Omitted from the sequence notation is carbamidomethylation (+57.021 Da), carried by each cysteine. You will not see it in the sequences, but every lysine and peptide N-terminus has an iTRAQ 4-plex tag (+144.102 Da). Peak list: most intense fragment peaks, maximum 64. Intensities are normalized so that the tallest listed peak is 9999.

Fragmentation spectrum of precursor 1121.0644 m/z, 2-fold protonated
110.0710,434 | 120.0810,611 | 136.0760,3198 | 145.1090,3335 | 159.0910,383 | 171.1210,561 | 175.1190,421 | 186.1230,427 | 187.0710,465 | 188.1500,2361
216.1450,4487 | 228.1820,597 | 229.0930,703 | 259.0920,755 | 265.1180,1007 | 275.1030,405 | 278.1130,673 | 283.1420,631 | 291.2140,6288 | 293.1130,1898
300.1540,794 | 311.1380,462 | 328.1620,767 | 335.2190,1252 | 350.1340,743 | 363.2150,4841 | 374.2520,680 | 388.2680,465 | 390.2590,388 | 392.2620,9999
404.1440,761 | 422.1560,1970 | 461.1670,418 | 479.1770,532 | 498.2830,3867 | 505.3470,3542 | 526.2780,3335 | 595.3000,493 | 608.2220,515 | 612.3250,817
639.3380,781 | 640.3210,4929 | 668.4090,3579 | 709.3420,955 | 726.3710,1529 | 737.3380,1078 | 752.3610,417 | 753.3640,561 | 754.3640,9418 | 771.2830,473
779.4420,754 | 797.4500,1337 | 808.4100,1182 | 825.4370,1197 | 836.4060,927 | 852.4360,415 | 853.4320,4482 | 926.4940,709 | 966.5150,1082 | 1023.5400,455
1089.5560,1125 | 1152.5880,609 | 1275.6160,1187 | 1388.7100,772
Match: AFYNNVLGEYEEYITK
Confidence in the match: high
Modified residues: only the fixed ones | Formula: C99[13C]6H153N21[15N]2O31 | Intensity explained: 91% | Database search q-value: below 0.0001 | Taxon: Mus musculus | Observed mass: 2240.114 Da
Peaks accounted for:
110.0710,434 "?" | 120.0810,611 "imm(F)" | 136.0760,3198 "imm(Y)" | 145.1090,3335 "whole tag" | 159.0910,383 "?" | 171.1210,561 "?" | 175.1190,421 "?" | 186.1230,427 "?" | 187.0710,465 "internal GE" | 188.1500,2361 "a1+"
216.1450,4487 "b1+" | 228.1820,597 "?" | 229.0930,703 "internal NN" | 259.0920,755 "internal EE" | 265.1180,1007 "internal EY-CO" | 275.1030,405 "internal EY-H2O" | 278.1130,673 "internal YN" | 283.1420,631 "internal FY-CO" | 291.2140,6288 "y1+" | 293.1130,1898 "internal EY"
300.1540,794 "internal LGE" | 311.1380,462 "internal FY" | 328.1620,767 "internal NNV" | 335.2190,1252 "a2+" | 350.1340,743 "internal GEY" | 363.2150,4841 "b2+" | 374.2520,680 "y2-H2O+" | 388.2680,465 "?" | 390.2590,388 "?" | 392.2620,9999 "y2+"
404.1440,761 "internal EYE-H2O" | 422.1560,1970 "internal EYE" | 461.1670,418 "?" | 479.1770,532 "internal GEYE" | 498.2830,3867 "a3+" | 505.3470,3542 "y3+" | 526.2780,3335 "b3+" | 595.3000,493 "?" | 608.2220,515 "?" | 612.3250,817 "a4+"
639.3380,781 "?" | 640.3210,4929 "b4+" | 668.4090,3579 "y4+" | 709.3420,955 "?" | 726.3710,1529 "a5+" | 737.3380,1078 "b5-NH3+" | 752.3610,417 "?" | 753.3640,561 "?" | 754.3640,9418 "b5+" | 771.2830,473 "?"
779.4420,754 "y5-H2O+" | 797.4500,1337 "y5+" | 808.4100,1182 "?" | 825.4370,1197 "a6+" | 836.4060,927 "b6-NH3+" | 852.4360,415 "?" | 853.4320,4482 "b6+" | 926.4940,709 "y6+" | 966.5150,1082 "b7+" | 1023.5400,455 "b8+"
1089.5560,1125 "y7+" | 1152.5880,609 "b9+" | 1275.6160,1187 "y9+" | 1388.7100,772 "y10+"

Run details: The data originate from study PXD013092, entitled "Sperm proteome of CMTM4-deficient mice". The sample originates from Mus musculus. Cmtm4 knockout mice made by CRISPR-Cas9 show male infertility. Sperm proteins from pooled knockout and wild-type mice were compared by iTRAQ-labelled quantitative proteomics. Conditions of this sample: material: sperm; itraq mix: Cmtm4 knockout and wild type. Digest: trypsin. Mass spectrometer: Q Exactive.